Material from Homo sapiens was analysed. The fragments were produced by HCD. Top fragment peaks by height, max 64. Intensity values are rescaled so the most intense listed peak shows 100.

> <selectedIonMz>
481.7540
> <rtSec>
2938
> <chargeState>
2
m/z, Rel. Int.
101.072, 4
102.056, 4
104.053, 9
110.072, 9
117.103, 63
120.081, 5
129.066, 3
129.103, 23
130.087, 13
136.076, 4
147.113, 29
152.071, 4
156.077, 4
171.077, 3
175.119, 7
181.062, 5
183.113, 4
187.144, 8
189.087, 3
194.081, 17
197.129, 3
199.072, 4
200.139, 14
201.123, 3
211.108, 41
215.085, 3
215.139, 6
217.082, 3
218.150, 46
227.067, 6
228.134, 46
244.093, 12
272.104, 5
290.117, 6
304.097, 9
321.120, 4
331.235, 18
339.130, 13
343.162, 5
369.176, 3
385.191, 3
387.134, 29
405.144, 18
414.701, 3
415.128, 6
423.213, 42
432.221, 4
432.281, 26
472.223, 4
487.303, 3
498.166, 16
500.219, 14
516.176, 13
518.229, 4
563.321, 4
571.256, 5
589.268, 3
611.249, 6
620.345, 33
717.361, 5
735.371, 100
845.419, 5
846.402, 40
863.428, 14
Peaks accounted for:
y1 147.113
y2 218.150
y3 331.235
y4 432.281
y5 563.321
y6 620.345
y7 735.371
y8 863.428
y8(2+) 432.221
b2 228.134
b3 343.162
y1-H2O 129.103
y1-NH3 130.087
y2-NH3 201.123
y7-H2O 717.361
y8-H2O 845.419
y8-NH3 846.402
y8-H2O(2+) 423.213
b2-NH3 211.108
a2 200.139
int. TI-CO 187.144
int. TI-H2O 197.129
int. TI 215.139
int. QD 244.093
int. GMT-H2O 272.104
int. GMT 290.117
int. DGM 304.097
int. DGMT 405.144
Imm-Q 101.072
Imm-M 104.053
Call: VQDGMTIAK
Est. probability: 99%
Formula: C40H71N11O14S; Mass error: +3.3 ppm; Matched intensity: 68%; Source protein: Aldehyde dehydrogenase, mitochondrial (ALDH2, P05091); Location: 406-414; Taxon: Homo sapiens